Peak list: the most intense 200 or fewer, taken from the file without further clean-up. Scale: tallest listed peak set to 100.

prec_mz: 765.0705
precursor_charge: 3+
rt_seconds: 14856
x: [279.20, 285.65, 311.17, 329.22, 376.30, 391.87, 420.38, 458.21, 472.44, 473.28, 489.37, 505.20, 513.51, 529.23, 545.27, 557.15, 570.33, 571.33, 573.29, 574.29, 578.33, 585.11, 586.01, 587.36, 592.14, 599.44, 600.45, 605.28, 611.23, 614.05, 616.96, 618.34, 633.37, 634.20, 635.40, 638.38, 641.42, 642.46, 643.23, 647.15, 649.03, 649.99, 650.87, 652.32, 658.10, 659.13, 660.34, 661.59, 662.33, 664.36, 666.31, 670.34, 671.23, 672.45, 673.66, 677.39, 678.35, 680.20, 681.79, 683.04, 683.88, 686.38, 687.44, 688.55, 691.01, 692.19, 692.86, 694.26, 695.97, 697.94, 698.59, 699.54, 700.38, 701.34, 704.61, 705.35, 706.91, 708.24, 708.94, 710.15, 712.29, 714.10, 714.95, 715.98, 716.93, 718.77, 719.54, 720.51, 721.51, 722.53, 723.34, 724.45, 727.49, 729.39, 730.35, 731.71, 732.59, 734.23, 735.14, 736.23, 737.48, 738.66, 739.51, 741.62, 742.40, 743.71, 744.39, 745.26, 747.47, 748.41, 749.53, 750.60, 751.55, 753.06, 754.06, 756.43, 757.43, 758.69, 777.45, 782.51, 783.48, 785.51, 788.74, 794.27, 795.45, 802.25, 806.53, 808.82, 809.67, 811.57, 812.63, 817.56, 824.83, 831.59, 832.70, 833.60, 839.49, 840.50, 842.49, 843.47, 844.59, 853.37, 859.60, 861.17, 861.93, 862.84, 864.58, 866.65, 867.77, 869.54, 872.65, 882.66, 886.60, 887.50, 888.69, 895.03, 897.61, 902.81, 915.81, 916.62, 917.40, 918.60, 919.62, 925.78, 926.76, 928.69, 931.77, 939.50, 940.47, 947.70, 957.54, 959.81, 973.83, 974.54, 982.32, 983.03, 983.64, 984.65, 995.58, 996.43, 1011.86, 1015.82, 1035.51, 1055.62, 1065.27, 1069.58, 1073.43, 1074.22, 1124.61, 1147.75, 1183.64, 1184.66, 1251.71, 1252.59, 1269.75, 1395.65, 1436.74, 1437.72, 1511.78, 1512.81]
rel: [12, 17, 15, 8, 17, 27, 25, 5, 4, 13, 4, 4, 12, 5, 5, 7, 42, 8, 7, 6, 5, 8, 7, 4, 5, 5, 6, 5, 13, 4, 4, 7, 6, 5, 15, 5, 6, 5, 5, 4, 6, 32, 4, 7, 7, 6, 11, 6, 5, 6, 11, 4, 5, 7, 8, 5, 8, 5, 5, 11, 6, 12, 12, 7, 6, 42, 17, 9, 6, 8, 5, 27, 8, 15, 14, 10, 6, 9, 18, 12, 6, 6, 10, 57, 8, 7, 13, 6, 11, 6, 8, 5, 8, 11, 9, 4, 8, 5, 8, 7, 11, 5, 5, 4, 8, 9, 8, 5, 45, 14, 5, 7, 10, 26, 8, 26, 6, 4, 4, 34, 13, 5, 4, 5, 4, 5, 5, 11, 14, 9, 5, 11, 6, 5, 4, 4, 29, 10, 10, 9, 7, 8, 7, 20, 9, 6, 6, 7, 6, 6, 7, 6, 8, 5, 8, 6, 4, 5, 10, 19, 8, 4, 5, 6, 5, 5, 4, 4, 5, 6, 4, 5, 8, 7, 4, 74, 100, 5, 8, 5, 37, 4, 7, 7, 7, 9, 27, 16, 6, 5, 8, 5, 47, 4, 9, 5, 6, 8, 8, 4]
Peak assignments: 376.30 = y1, 473.28 = y2, 570.33 = y3, 782.51 = y5, 391.87 = y5++, 839.49 = y6, 420.38 = y6++, 513.51 = y7++, 649.99 = y10++, 699.54 = y11++, 861.17 = y14++, 983.03 = y16++, 1011.86 = y17++, 329.22 = b4, 573.29 = b6, 670.34 = b7, 995.58 = b10, 1124.61 = b11, 1511.78 = b15, 311.17 = b4-H2O, 571.33 = y3 13C, 840.50 = y6 13C, 996.43 = b10 13C, 1512.81 = b15 13C
Interpretation: (+42.01)-AASGPFPLLVEGSWGPDPPK(+229.16)
Certainty: 99%
Other possibilities: none in contention
Modified residues: acetylation on the N-terminus and a TMT 6/10/11-plex tag on K20
Elemental formula: C105[13C]4H162N23[15N]O30
Theoretical neutral mass: 2292.1993 Da
Precursor error: -4.2 ppm
Share of listed intensity explained: 23%
Bond coverage: 13 of 19
Observed mass: 2292.190 Da

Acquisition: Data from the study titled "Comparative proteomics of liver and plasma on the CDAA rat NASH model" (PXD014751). The sample was prepared from Rattus norvegicus. The sample: strain: Han Wistar (RjHan:WI); time: 12 weeks on diet; diet: CDAA and CSAA animals mixed in one TMT plex. The proteins were cleaved with trypsin. Which instrument and fragmentation? Orbitrap Fusion Lumos and CID. Low-resolution MS/MS; allow 0.5 m/z on fragment masses.